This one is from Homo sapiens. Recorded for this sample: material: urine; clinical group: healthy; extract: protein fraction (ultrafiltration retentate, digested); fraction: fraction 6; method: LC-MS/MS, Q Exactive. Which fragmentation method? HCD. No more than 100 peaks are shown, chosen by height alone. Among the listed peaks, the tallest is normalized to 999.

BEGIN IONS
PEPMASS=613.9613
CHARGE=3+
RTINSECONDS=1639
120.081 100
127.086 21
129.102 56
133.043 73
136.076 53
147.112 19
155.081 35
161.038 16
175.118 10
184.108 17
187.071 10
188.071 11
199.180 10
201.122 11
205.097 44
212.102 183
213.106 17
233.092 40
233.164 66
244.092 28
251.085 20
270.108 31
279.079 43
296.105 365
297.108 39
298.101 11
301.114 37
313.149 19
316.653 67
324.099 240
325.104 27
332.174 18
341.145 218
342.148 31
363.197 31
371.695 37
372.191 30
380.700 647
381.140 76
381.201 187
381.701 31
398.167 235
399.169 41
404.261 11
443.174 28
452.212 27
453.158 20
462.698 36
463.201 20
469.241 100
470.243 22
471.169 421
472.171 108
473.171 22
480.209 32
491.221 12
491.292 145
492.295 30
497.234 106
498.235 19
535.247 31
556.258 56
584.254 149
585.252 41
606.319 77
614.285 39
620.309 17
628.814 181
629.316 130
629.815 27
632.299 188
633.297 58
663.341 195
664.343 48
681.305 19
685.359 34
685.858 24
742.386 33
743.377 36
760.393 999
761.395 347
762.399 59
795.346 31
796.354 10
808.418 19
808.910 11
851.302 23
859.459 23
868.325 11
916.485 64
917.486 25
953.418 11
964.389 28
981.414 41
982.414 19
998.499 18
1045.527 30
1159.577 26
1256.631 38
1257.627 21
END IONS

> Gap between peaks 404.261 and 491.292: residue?
The peaks are 87.031 apart, matching serine (S) with residue mass 87.032.

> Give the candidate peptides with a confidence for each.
{"C[Carbamidomethyl]YFIPNEGVPGDSTRK": "99%"}

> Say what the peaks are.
[(120.081, "imm. F"), (127.086, "internal-PG-CO"), (129.102, "y1-H2O"), (133.043, "a1"), (136.076, "imm. Y"), (147.112, "y1"), (155.081, "internal-PG"), (184.108, "internal-PN-CO"), (187.071, "internal-EG"), (212.102, "internal-PN"), (213.106, "internal-PN isotope"), (244.092, "internal-NE"), (270.108, "internal-PGD"), (296.105, "a2"), (297.108, "a2 isotope"), (301.114, "internal-NEG"), (324.099, "b2"), (325.104, "b2 isotope"), (332.174, "y6(2+)"), (341.145, "internal-PNE"), (342.148, "internal-PNE isotope"), (371.695, "y7-H2O(2+)"), (372.191, "y7-NH3(2+)"), (380.700, "y7(2+)"), (381.201, "y7(2+) isotope"), (381.701, "y7(2+) 2nd isotope"), (398.167, "internal-PNEG"), (399.169, "internal-PNEG isotope"), (404.261, "y3"), (443.174, "a3"), (453.158, "b3-H2O"), (471.169, "b3"), (472.171, "b3 isotope"), (473.171, "b3 2nd isotope"), (491.292, "y4"), (492.295, "y4 isotope"), (497.234, "internal-PNEGV"), (498.235, "internal-PNEGV isotope"), (556.258, "a4"), (584.254, "b4"), (585.252, "b4 isotope"), (606.319, "y5"), (614.285, "internal-PGDSTR"), (628.814, "y12(2+)"), (629.316, "y12(2+) isotope"), (629.815, "y12(2+) 2nd isotope"), (663.341, "y6"), (664.343, "y6 isotope"), (681.305, "b5"), (685.359, "y13(2+)"), (685.858, "y13(2+) isotope"), (742.386, "y7-H2O"), (760.393, "y7"), (761.395, "y7 isotope"), (762.399, "y7 2nd isotope"), (795.346, "b6"), (796.354, "b6 isotope"), (859.459, "y8"), (916.485, "y9"), (917.486, "y9 isotope"), (953.418, "a8"), (964.389, "b8-NH3"), (981.414, "b8"), (982.414, "b8 isotope"), (1045.527, "y10"), (1159.577, "y11"), (1256.631, "y12"), (1257.627, "y12 isotope")]

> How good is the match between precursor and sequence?
Theory gives m/z 613.9613; the error is then 0.0 ppm.